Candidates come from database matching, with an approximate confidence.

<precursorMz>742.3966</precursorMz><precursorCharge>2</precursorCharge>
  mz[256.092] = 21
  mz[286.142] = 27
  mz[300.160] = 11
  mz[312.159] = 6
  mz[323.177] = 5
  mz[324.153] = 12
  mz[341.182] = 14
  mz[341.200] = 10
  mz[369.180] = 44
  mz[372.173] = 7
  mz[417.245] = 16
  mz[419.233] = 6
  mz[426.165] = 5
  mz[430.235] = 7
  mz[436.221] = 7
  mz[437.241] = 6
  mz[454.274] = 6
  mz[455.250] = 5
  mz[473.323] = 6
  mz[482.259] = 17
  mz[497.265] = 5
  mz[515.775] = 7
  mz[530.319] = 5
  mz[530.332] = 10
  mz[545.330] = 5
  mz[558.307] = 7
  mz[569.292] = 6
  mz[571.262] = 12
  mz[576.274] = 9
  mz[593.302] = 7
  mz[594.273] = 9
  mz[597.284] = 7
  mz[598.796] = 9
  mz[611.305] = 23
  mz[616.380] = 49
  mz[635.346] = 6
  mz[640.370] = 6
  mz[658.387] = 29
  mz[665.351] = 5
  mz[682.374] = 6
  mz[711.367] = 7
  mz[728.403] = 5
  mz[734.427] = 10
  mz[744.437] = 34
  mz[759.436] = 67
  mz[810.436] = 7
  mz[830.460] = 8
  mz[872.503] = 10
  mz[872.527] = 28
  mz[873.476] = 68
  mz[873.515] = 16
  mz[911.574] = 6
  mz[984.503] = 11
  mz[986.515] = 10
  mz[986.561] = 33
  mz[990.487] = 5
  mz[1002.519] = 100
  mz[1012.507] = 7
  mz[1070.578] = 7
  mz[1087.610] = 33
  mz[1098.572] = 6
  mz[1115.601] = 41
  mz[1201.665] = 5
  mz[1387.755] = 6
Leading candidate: DPGVLDGATELLGLGG (prob. 80%); or another sequence or form (prob. 20%)
Explained peaks: 658.387 [y7], 759.436 [y8], 830.460 [y9], 1002.519 [y11], 1115.601 [y12], 369.180 [b4], 482.259 [b5], 597.284 [b6], 640.370 [y7-H2O], 984.503 [y11-H2O], 341.182 [a4], 286.142 [LDG internal]

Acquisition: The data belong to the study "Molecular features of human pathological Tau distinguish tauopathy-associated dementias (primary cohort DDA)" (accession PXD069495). Species: Homo sapiens. Conditions of this sample: material: cerebral cortex; clinical group: Alzheimer disease; extract: sarkosyl-insoluble fraction. The sample was digested using trypsin. Analysis was carried out on timsTOF Pro.